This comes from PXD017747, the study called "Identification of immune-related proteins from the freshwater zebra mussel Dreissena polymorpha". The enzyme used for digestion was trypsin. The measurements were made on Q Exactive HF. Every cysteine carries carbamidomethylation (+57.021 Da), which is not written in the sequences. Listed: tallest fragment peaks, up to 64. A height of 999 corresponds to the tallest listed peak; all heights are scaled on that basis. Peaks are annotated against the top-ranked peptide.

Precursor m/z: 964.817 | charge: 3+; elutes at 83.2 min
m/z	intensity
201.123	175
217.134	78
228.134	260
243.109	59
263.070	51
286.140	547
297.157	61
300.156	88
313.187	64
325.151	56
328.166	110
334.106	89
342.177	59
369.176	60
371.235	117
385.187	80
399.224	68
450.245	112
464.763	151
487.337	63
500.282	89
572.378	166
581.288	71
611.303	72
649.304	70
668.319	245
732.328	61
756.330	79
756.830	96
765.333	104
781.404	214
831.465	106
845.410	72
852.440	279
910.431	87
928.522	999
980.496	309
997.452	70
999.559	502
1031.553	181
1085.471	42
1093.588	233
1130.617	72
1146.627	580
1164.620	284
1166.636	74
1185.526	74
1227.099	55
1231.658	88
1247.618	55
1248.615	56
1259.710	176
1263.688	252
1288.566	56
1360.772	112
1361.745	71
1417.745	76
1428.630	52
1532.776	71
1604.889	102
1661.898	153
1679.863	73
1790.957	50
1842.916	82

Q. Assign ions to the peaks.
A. {"internal-DM[Oxidation]": 263.070, "b3": 286.140, "internal-ADI": 300.156, "internal-ADM[Oxidation]": 334.106, "b4": 399.224, "y8++": 464.763, "y4": 487.337, "y9++": 500.282, "b7": 732.328, "y7": 831.465, "b8": 845.410, "y8": 928.522, "y9": 999.559, "b10-NH3": 1085.471, "y10": 1146.627, "y22++": 1247.618, "y11": 1259.710, "b12": 1288.566, "y12": 1360.772, "y14": 1604.889, "y15": 1661.898, "y16": 1790.957}

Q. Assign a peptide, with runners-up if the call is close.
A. VADIADM[Oxidation]LQEEGPFTLFAPTNEALKR
Estimated probability: 0.99
Also possible: -
Further peaks fit a co-eluting peptide: QRNSYGGFSSTQDTVVALQALSMFGAR, 3+, precursor 964.48. Ions: y4 450.245, y5 581.288, b5 649.304, y6 668.319, y7 781.404, y8 852.440, y9 980.496, b9 997.452, y10 1093.588, y11 1164.620, b11 1185.526, y12 1263.688